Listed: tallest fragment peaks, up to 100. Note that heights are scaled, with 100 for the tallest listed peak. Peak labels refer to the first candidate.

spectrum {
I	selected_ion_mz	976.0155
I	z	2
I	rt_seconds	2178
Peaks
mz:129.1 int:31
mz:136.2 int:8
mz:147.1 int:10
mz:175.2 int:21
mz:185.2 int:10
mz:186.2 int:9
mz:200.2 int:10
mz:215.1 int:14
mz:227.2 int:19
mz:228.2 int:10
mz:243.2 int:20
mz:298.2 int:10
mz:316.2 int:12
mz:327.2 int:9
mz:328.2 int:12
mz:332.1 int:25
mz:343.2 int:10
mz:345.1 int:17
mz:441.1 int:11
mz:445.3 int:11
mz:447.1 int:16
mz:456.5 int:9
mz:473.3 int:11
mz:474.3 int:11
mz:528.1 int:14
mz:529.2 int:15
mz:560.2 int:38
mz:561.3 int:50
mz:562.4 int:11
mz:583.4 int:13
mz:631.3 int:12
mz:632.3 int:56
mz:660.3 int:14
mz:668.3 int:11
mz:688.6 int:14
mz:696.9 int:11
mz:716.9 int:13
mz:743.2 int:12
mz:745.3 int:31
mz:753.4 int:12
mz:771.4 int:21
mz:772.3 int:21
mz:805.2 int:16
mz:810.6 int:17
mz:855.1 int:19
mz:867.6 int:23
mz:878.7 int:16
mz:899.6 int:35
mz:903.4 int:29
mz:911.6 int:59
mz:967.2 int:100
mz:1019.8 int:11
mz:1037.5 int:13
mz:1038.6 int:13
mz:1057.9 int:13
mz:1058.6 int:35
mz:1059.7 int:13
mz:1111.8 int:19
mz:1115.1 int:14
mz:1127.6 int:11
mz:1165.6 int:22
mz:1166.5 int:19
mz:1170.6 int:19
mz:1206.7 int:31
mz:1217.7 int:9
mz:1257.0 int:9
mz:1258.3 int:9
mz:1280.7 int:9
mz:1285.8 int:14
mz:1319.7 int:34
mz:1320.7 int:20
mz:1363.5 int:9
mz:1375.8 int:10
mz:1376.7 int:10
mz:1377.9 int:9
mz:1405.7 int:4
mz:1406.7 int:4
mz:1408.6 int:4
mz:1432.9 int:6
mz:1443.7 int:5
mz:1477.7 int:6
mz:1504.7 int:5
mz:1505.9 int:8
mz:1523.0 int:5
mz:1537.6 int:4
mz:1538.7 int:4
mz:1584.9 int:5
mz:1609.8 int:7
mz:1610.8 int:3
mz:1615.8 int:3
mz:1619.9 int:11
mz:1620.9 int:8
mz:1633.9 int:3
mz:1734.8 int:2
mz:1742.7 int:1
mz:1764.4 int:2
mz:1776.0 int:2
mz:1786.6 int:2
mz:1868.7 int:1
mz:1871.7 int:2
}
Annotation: none made
Leading candidate: unassigned
Measured neutral mass: 1950.016 Da

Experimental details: Protease for the digest: trypsin. Setup: Orbitrap Fusion, HCD. Low-resolution MS/MS; allow 0.5 m/z on fragment masses.